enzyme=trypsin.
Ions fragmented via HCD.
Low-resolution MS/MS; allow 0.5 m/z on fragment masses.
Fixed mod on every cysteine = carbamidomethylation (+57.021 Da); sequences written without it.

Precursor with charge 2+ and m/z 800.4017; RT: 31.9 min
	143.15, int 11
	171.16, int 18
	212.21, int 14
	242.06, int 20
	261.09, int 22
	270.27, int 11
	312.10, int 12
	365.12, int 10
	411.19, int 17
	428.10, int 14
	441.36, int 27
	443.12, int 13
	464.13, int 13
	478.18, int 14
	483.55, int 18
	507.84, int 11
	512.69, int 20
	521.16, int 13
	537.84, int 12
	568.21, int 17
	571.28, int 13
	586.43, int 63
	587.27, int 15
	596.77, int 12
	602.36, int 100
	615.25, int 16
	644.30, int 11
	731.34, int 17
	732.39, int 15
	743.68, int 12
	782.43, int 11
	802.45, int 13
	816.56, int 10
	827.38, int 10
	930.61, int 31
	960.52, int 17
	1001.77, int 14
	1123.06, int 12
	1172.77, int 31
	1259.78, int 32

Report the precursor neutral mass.
Neutral mass: 1598.789 Da; formula: (m/z − 1.00728) × 2.

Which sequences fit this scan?
AVAVSGGGAGAASPAAEEK
Assignment confidence: 0.99
Other possibilities: none

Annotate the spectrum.
m/z 143.15: a2
m/z 171.16: b2
m/z 242.06: b3
m/z 428.10: b5
m/z 571.28: a8
m/z 644.30: y6
m/z 731.34: y7
m/z 802.45: y8
m/z 930.61: y10
m/z 1001.77: y11
m/z 1172.77: y14
m/z 1259.78: y15

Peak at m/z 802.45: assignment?
m/z 802.45: y8, the last 8 residues (ASPAAEEK), charge 1+.

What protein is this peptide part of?
Large ribosomal subunit protein bL12 (rplL, Q9RST0), residues 36 to 54.